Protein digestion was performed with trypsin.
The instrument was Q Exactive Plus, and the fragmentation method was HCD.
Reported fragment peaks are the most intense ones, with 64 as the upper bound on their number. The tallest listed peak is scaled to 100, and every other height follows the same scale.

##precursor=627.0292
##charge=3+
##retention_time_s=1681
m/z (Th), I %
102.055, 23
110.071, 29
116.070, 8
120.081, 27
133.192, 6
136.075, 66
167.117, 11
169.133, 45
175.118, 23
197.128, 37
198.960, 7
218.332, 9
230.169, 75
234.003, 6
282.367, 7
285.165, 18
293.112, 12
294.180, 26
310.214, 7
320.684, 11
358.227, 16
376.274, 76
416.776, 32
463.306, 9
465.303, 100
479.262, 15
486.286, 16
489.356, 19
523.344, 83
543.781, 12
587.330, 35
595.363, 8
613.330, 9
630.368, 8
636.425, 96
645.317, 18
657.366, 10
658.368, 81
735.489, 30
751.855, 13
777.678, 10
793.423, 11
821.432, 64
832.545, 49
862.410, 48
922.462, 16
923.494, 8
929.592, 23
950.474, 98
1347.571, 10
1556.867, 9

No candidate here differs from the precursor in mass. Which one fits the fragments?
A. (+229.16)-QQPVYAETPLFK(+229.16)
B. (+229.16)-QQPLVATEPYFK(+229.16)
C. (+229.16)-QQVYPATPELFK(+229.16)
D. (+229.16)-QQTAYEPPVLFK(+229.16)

Choose D, (+229.16)-QQTAYEPPVLFK(+229.16). The b and y ions that match come to 5 for A, 4 for B, 5 for C and 14 for D.

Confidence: 99%
Interpreted peaks: y(1) 376.274, y(2) 523.344, y(3) 636.425, y(4) 735.489, y(5) 832.545, y(5)^2+ 416.776, y(6) 929.592, y(6)^2+ 465.303, b(1) 358.227, b(2) 486.286, b(3) 587.330, b(4) 658.368, b(5) 821.432, b(6) 950.474, PV-CO internal 169.133, PV internal 197.128, YE internal 293.112, PPV internal 294.180, PVL internal 310.214, E immonium 102.055, F immonium 120.081, Y immonium 136.075, tag ion 230.169